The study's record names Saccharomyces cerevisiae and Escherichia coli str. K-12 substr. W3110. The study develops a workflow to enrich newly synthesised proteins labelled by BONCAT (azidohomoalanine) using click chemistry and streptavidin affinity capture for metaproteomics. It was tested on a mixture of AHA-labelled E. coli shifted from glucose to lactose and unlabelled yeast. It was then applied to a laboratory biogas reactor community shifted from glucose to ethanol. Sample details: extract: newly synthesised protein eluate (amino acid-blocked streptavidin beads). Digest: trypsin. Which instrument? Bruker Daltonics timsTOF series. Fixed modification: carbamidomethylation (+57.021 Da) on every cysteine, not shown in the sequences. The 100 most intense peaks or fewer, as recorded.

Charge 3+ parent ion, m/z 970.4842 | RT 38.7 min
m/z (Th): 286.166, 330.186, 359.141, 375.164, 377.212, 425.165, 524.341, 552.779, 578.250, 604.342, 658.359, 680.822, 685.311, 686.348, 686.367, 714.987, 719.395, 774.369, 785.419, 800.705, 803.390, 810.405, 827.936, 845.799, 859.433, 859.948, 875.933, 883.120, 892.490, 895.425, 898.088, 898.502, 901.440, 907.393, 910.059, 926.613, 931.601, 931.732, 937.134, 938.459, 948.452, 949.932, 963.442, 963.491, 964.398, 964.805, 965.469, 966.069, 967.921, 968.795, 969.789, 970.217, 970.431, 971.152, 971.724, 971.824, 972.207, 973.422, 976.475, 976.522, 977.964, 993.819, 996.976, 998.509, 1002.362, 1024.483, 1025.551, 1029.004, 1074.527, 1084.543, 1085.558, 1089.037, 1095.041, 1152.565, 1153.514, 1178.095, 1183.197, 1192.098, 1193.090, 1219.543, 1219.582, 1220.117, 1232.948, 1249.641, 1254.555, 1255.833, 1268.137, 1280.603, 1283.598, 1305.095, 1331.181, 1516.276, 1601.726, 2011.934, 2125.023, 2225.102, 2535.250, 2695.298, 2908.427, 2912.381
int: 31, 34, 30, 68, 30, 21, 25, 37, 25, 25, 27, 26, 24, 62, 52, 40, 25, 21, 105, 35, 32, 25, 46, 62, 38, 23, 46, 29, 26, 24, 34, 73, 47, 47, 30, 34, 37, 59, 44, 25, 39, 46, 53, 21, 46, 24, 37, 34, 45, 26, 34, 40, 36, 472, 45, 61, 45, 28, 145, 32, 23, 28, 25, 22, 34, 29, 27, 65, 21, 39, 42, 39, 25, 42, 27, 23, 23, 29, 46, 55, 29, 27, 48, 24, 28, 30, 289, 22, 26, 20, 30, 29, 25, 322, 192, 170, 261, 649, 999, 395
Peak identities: 810.405 (y6+), 977.964 (y17++), 2011.934 (y18+), 2125.023 (y19+), 2535.250 (y23+), 1268.137 (y23++), 2695.298 (y24+), 375.164 (b3+), 686.348 (b6+), 785.419 (b7+), 898.502 (b8+), 658.359 (a6+), 964.805 (parent-NH3+++), 524.341 (int PTLVL)
Peptide: TLCPTLVLGPGSINQAHQPDEYLETR
Reliability: 0.70
Measured neutral mass: 2908.431 Da